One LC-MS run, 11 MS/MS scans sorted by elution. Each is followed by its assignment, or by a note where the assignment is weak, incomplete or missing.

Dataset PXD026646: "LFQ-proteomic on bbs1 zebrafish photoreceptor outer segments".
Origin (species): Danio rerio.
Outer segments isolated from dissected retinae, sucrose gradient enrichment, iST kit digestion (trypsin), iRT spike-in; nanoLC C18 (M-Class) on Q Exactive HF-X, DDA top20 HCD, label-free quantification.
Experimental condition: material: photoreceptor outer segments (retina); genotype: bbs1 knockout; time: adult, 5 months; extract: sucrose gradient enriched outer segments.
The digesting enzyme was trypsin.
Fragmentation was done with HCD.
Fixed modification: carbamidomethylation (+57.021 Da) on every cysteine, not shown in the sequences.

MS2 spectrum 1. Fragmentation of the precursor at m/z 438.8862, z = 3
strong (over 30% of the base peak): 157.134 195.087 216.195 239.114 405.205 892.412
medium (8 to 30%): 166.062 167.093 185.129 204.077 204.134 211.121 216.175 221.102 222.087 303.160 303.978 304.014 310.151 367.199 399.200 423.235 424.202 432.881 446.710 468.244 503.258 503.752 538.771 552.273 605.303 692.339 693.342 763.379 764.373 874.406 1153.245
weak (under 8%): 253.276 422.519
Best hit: THALEASHTYGK
Est. probability: 0.99
Runners-up: none in contention
Fragment ions: internal-AL-CO = 157.134, internal-AL = 185.129, y2 = 204.134, a2 = 211.121, b2-H2O = 221.102, b2 = 239.114, y5^2+ = 303.160, b3 = 310.151, y3 = 367.199, y11^3+ = 405.205, b4 = 423.235, b8^2+ = 424.202, parent-H2O^3+ = 432.881, y8^2+ = 446.710, y4 = 468.244, y9^2+ = 503.258, y10^2+ = 538.771, b5 = 552.273, y5 = 605.303, y6 = 692.339, y7 = 763.379, y8-H2O = 874.406, y8 = 892.412

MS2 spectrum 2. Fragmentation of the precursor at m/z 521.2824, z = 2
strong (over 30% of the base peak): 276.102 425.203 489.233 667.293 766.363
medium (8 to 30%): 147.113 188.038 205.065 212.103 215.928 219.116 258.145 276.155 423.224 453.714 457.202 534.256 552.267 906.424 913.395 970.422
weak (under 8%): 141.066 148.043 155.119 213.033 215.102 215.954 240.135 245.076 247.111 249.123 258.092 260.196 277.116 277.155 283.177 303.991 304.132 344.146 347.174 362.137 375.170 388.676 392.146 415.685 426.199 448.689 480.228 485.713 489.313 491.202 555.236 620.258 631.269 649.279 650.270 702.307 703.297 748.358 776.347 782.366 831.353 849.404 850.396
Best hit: LSELHSDLK
Est. probability: 0.40
Runners-up: none in contention
Fragment ions: y1 = 147.113, y2 = 260.196, b7 = 782.366
Likely co-fragmented peptide: AGM[+15.9949]VDEFEK [z=2] - b3 = 276.102, y2 = 276.155, b4 = 375.170, y3 = 423.224, y4 = 552.267, y5 = 667.293, y6 = 766.363, y7 = 913.395, y8 = 970.422

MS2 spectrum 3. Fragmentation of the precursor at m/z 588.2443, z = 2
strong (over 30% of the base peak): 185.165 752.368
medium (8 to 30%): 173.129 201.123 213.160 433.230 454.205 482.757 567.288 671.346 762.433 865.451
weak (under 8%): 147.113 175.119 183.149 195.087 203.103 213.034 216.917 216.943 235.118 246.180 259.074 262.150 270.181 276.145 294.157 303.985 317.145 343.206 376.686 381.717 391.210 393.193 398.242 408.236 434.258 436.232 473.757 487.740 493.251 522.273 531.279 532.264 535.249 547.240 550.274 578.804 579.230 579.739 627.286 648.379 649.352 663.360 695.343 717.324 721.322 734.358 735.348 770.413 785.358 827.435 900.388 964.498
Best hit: QM[+15.9949]DGTSFSMR
Est. probability: 0.90
Runners-up: none in contention
Fragment ions: y1 = 175.119, b2-NH3 = 259.074, y3 = 393.193, parent-H2O^2+ = 579.230, parent-NH3^2+ = 579.739, y5 = 627.286, y7 = 785.358, y8 = 900.388

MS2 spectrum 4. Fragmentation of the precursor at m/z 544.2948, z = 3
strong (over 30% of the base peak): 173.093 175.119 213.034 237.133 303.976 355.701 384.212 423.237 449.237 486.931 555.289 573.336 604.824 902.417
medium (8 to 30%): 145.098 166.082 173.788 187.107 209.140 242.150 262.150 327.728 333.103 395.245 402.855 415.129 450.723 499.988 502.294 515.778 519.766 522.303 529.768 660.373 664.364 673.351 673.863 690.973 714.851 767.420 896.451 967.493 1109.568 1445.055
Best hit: TALHVAAAEGHAEVVR
Est. probability: 0.99
Runners-up: none in contention
Fragment ions: a2 = 145.098, b2 = 173.093, y1 = 175.119, internal-HV-CO = 209.140, internal-HV = 237.133, internal-VAA = 242.150, y6^2+ = 355.701, y7^2+ = 384.212, b4 = 423.237, y13^3+ = 449.237, y14^3+ = 486.931, y4 = 502.294, y10^2+ = 519.766, b5 = 522.303, b11^2+ = 529.768, y11^2+ = 555.289, y5 = 573.336, y12^2+ = 604.824, y13^2+ = 673.351, y7 = 767.420, y8 = 896.451, y9 = 967.493, y11 = 1109.568

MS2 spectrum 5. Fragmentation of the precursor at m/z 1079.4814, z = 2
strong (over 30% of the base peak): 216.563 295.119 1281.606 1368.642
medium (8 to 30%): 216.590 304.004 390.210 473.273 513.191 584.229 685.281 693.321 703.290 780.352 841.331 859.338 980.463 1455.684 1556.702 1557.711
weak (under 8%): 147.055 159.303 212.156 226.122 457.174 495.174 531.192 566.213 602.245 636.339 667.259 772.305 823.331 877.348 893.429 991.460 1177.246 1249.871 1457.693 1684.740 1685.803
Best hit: ATEGDGATSSPGFSLSSSESQR
Est. probability: 0.90
Runners-up: none in contention
Fragment ions: y3 = 390.210, b6-H2O = 513.191, b7-H2O = 584.229, b7 = 602.245, b8-H2O = 685.281, y6 = 693.321, b8 = 703.290, b9-H2O = 772.305, y7 = 780.352, b10-H2O = 859.338, b10 = 877.348, y8 = 893.429, y9 = 980.463, y12 = 1281.606, y13 = 1368.642, y14 = 1455.684, y15 = 1556.702, y15 isotope = 1557.711

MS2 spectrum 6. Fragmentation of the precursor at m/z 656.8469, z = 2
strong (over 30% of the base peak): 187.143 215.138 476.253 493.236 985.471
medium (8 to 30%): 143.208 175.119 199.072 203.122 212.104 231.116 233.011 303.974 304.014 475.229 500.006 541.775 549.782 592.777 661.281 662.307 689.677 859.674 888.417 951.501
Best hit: TILPGGIADQDGR
Est. probability: 0.99
Runners-up: none in contention
Fragment ions: y1 = 175.119, a2 = 187.143, internal-PGG = 212.104, b2 = 215.138, y4 = 475.229, y10^2+ = 493.236, y11^2+ = 549.782, y6 = 661.281, y9 = 888.417, y10 = 985.471

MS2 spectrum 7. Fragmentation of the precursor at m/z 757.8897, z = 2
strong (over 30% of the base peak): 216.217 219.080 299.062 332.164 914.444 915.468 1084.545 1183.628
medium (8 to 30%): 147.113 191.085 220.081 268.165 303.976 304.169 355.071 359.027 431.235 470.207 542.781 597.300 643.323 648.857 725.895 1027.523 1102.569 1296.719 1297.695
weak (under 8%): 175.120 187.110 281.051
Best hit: M[+15.9949]ALVGLGVDHDMLK
Est. probability: 0.99
Runners-up: none in contention
Fragment ions: y1 = 147.113, a2 = 191.085, b2 = 219.080, b3-CH4SO = 268.165, a3 = 304.169, b3 = 332.164, b4 = 431.235, y10^2+ = 542.781, y5 = 643.323, y12^2+ = 648.857, parent-CH4SO^2+ = 725.895, y8 = 914.444, y9 = 1027.523, y10 = 1084.545, y11 = 1183.628, y12 = 1296.719

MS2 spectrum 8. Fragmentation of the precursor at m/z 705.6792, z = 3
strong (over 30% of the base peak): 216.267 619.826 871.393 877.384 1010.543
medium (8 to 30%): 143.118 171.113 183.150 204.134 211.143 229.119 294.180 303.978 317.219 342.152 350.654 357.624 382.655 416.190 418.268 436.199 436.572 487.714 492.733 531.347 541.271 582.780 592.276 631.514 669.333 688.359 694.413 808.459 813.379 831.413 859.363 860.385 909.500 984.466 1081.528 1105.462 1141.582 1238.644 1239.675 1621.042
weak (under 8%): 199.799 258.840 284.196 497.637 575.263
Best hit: M[+15.9949]GGTYHTLPMTTNYLTIGK
Est. probability: 0.99
Runners-up: none in contention
Fragment ions: y2 = 204.134, y3 = 317.219, b7^2+ = 382.655, y4 = 418.268, b9^2+ = 487.714, y5 = 531.347, y11^2+ = 619.826, y6 = 694.413, y7 = 808.459, b8-H2O = 859.363, b8 = 877.384, y8 = 909.500, y9 = 1010.543, b10 = 1105.462, y10 = 1141.582, y11 = 1238.644

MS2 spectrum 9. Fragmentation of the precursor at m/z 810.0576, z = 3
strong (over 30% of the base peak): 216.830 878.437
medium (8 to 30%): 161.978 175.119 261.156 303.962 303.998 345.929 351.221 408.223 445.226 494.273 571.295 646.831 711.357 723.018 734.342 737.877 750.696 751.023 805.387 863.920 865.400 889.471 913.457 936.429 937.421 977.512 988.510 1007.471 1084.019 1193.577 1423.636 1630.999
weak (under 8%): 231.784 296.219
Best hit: QALLHTQNVSAEEAAMYYFNK
Est. probability: 0.90
Runners-up: none in contention
Fragment ions: y2 = 261.156, y3 = 408.223, b8-NH3^2+ = 445.226, b9-H2O^2+ = 494.273, y4 = 571.295, b12^2+ = 646.831, b13^2+ = 711.357, y5 = 734.342, b14-H2O^2+ = 737.877, y6 = 865.400, y7 = 936.429, b9-NH3 = 988.510, y8 = 1007.471, y12 = 1423.636

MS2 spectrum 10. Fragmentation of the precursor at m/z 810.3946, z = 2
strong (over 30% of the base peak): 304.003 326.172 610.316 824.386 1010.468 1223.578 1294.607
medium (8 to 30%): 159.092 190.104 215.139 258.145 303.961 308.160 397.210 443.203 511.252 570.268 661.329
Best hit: DPIANVWYSVNGER
Est. probability: 0.90
Runners-up: none in contention
Fragment ions: Imm-W = 159.092, b3-H2O = 308.160, b3 = 326.172, b4 = 397.210, b5 = 511.252, b6 = 610.316, y6 = 661.329, y7 = 824.386, y8 = 1010.468, y10 = 1223.578, y11 = 1294.607

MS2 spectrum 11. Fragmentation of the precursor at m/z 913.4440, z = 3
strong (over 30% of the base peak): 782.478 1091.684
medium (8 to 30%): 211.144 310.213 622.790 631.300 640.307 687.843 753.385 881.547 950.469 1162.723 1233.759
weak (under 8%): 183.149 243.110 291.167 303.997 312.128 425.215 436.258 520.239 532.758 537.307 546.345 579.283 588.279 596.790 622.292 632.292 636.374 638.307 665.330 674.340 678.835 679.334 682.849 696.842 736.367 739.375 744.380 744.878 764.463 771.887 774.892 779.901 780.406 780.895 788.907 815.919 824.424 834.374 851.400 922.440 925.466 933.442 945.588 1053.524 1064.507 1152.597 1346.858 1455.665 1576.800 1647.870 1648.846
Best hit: IGDSFPVDPNNTESLVQTAM[+15.9949]TTLGSK
Est. probability: 0.90
Runners-up: none in contention
Fragment ions: y3 = 291.167, b5 = 520.239, y7 = 753.385, y8 = 824.424, y9 = 925.466, y10 = 1053.524, y11 = 1152.597